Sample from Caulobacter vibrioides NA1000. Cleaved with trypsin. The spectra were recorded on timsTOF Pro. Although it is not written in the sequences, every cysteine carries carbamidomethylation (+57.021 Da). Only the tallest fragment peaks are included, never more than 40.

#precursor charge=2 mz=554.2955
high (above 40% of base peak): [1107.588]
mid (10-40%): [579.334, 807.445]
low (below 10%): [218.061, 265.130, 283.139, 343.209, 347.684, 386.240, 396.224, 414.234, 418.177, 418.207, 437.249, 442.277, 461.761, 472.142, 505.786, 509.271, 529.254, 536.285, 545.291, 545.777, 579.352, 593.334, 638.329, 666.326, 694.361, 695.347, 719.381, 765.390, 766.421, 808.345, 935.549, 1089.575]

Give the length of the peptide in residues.
Residues: 10.

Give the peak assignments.
y3 +PAR 343.209, y4 +V 442.277, y5 +H 579.334, y6 +D 694.361, y6^2 347.684, y7 +I 807.445, y8 +K 935.549, b4 414.234, b5 +D 529.254, b5^2 265.130, b6 +H 666.326, b7 +V 765.390, b3-H2O 283.139, b4-H2O 396.224, a4 386.240, a6 638.329, p-H2O^2 545.291, p-NH3^2 545.777, p 1107.588

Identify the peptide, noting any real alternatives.
  GN[+0.9840]KIDHVPAR [fairly high]

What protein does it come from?
TonB-dependent receptor (CCNA_01859, A0A0H3C8C8), residues 571 to 580.